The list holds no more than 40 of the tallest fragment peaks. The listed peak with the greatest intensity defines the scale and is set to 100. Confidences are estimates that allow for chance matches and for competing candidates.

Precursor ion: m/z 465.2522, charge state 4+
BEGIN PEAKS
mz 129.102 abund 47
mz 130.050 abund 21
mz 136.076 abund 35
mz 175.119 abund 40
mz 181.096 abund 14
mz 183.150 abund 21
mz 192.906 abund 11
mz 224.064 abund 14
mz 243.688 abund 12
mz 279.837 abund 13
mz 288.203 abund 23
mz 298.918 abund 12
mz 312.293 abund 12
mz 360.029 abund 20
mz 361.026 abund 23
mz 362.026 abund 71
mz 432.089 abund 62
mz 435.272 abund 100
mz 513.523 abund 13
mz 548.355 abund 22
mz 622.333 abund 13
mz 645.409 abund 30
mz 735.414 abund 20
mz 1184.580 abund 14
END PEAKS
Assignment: KLQDHLYEGEPLFLR
How sure: confident
PTMs: none
Elemental formula: C86H132N22O24
Calculated mass: 1856.9785 Da
Intensity explained: 43%
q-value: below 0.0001
Species: Leishmania tarentolae
Fragment matches:
imm Y 136.08
y1 175.12
y2 288.20
y3 435.27
y4 548.36
b5 622.33
y5 645.41
b6 735.41

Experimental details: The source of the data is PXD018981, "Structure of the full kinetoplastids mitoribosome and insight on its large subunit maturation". Species listed for the study: Leishmania tarentolae and Trypanosoma cruzi cruzi. The protease here was trypsin. Acquisition: HCD on Q Exactive.